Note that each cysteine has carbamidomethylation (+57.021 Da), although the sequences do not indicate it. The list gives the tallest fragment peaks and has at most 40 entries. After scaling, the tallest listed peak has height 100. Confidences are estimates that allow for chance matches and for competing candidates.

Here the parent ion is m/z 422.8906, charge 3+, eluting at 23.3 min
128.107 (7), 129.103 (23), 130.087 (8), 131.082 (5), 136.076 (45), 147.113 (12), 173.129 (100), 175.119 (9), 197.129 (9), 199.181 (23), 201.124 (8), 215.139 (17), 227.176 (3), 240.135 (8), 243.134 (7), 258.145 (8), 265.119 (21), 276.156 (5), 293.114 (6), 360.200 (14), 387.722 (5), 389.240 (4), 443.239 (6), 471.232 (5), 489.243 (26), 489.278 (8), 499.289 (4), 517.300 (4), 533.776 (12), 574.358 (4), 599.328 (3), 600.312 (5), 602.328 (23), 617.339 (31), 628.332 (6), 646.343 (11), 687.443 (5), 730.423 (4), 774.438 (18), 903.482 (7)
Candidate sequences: {"SIYEKEQLEK": "99%"}
Formula: C56H91N13O20
Monoisotopic mass: 1265.6503 Da
Share of listed intensity explained: 63%
Backbone bonds with an ion: 8 of 9
Organism: Sulfurospirillum multivorans
Order not fixed by the main ion series: S1-I2
Assigned peaks:
173.129: a2
136.076: immonium Y
129.103: y1-18
265.119: int. YE-28
774.438: y6
215.139: int. LE-28
147.113: y1
533.776: y8(2+)
646.343: y5
258.145: y2-18
130.087: y1-17
201.124: b2
243.134: int. LE
903.482: y7
443.239: y7-18(2+)
628.332: y5-18
293.114: int. YE
387.722: y6(2+)
276.156: y2
389.240: y3
517.300: y4
499.289: y4-18

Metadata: Species listed for the study: Sulfurospirillum multivorans and Sulfurospirillum cavolei NBRC 109482. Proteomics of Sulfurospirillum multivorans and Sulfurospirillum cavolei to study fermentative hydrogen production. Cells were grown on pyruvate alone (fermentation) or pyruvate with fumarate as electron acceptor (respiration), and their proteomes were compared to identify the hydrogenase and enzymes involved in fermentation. Experimental condition: material: cells; extract: crude extract, short SDS gel cleanup. The proteins had been digested by trypsin. Instrument = Orbitrap Fusion; fragmentation = HCD.